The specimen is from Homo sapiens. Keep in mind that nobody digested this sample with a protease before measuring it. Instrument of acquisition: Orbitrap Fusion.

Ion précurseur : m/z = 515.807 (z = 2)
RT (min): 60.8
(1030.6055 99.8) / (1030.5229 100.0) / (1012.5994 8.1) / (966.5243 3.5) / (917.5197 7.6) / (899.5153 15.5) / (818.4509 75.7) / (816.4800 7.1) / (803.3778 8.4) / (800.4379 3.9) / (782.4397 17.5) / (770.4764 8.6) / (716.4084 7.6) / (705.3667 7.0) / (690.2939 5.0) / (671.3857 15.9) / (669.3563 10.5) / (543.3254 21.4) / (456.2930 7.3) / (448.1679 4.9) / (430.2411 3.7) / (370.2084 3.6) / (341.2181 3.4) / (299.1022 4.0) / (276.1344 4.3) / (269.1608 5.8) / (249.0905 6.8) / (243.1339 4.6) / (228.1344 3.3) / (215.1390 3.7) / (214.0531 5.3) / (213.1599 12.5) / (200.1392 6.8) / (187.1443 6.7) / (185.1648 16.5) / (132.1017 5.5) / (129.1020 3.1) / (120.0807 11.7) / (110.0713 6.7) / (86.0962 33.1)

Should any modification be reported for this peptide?
None to report.

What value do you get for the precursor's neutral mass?
Mass (neutral) 1029.599 Da, computed as (m/z − 1.00728) × 2.

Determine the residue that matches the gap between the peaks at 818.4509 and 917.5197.
The distance between the peaks is 99.0688, which fits the residue mass of valine (V), 99.0684.

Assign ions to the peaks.
- 86.0962: Imm-L/I
- 120.0807: Imm-F
- 132.1017: y1
- 185.1648: a2
- 213.1599: b2
- 456.2930: y4
- 543.3254: y5
- 671.3857: y6
- 800.4379: y7-H2O
- 818.4509: y7
- 899.5153: b8
- 917.5197: y8
- 1030.6055: precursor

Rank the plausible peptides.
1) IVFQSPARI | confident

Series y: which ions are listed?
y1, y4, y5, y6, y7 and y8.